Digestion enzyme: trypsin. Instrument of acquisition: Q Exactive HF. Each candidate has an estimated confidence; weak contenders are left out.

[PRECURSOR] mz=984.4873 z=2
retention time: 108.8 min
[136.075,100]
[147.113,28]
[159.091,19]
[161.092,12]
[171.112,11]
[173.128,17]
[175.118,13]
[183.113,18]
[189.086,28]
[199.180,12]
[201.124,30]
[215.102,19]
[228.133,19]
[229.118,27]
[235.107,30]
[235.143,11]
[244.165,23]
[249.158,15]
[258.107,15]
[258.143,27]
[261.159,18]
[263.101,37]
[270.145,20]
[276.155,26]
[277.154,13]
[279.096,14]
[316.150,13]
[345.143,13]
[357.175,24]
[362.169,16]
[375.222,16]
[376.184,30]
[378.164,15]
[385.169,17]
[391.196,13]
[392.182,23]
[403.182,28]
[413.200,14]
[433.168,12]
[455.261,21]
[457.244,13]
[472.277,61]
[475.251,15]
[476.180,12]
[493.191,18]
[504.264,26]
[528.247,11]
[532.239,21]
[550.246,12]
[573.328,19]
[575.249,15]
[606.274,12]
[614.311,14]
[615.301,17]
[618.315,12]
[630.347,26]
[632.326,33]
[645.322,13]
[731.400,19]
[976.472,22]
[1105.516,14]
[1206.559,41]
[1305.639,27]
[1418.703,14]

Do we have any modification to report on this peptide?
No modification to report.

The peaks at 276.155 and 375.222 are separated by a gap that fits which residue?
The two peaks differ by 99.067; this matches valine (V), residue mass 99.068.

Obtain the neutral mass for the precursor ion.
Neutral mass: 1966.960 Da; formula: (m/z − 1.00728) × 2.

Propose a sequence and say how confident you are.
STVDFLVTENMVQEVEK, 0.99

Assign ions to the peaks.
147.11: y1, 161.09: a2, 189.09: b2, 258.14: y2-H2O, 270.15: b3-H2O, 276.16: y2, 316.15: int(TVD), 357.18: int(VQE), 362.17: int(VDF), 375.22: y3, 376.18: int(DFL), 385.17: b4-H2O, 403.18: b4, 475.25: int(VDFL), 476.18: int(TENM), 504.26: y4, 532.24: b5-H2O, 550.25: b5, 614.31: y5-H2O, 615.30: y5-NH3, 632.33: y5, 645.32: b6-H2O, 731.40: y6, 976.47: y8, 1105.52: y9, 1206.56: y10, 1305.64: y11, 1418.70: y12

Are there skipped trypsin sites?
No missed cleavages.

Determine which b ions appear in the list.
b2, b4 and b5.